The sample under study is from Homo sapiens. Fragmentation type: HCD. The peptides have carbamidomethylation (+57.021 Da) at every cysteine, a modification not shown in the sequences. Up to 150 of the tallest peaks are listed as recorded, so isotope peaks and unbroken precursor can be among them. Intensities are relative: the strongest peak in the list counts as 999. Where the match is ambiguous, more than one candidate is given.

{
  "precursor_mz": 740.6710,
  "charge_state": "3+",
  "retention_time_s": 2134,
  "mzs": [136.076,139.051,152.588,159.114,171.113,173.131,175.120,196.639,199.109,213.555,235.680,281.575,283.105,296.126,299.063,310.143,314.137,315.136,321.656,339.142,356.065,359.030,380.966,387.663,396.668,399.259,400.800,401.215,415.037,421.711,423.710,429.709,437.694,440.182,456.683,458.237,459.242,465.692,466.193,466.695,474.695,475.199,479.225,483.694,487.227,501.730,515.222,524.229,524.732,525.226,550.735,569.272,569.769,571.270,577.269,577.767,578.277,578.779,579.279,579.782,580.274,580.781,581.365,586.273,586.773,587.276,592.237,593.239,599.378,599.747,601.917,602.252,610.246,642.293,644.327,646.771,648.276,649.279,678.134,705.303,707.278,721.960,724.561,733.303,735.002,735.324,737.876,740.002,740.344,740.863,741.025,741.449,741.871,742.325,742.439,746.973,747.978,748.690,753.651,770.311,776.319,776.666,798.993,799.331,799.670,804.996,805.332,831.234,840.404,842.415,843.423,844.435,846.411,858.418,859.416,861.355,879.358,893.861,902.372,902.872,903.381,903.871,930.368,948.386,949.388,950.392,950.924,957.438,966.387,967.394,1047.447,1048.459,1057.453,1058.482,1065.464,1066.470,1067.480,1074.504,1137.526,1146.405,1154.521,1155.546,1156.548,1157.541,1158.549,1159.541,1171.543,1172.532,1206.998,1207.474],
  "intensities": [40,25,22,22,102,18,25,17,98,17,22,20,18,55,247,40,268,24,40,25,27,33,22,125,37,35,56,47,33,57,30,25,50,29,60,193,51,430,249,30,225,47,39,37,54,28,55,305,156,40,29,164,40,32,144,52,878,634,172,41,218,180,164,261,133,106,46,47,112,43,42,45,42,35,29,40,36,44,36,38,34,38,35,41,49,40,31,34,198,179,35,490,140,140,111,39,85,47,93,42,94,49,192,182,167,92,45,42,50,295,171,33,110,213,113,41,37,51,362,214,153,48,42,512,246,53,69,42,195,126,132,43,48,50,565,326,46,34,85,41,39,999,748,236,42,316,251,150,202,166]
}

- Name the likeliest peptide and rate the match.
  HSNPPDSGSSVPTDPTWGPER
Estimated confidence: confident
Competing matches: -

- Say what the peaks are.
  1155.55 y10, 578.28 y10^2, 1156.55 y10 isotope, 578.78 y10^2 isotope, 1065.46 b11, 948.39 b10-H2O, 1066.47 b11 isotope, 524.23 b11-H2O^2, 842.42 y7, 314.14 internal PTD, 949.39 b10-H2O isotope, 1157.54 y10 2nd isotope, 474.70 b10-H2O^2, 966.39 b10, 458.24 y4, 579.28 y10^2 2nd isotope, 843.42 y7 isotope, 569.27 y10-H2O^2, 524.73 b11-H2O^2 isotope, 1047.45 b11-H2O, 967.39 b10 isotope, 387.66 b8-H2O^2, 171.11 internal PT-CO, 199.11 internal PT, 1137.53 y10-H2O, 421.71 y7^2, 296.13 internal PTD-H2O, 950.39 b10-H2O 2nd isotope, 459.24 y4 isotope, 1058.48 y9, 735.00 p-NH3^3, 401.22 y3, 475.20 b10-H2O^2 isotope, 1067.48 b11 2nd isotope, 1048.46 b11-H2O isotope, 957.44 y8, 1158.55 y10 3rd isotope, 861.36 b9-H2O, 579.78 y10^2 3rd isotope, 569.77 y10-H2O^2 isotope, 479.23 y8^2, 396.67 b8^2, 483.69 b10^2, 879.36 b9, 648.28 b6, 440.18 b9^2, 644.33 y5, 175.12 y1, 339.14 b3

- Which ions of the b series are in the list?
  b3, b6, b8, b9, b10 and b11.

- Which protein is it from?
  Sal-like protein 2 (SALL2, Q9Y467), residues 96 to 116.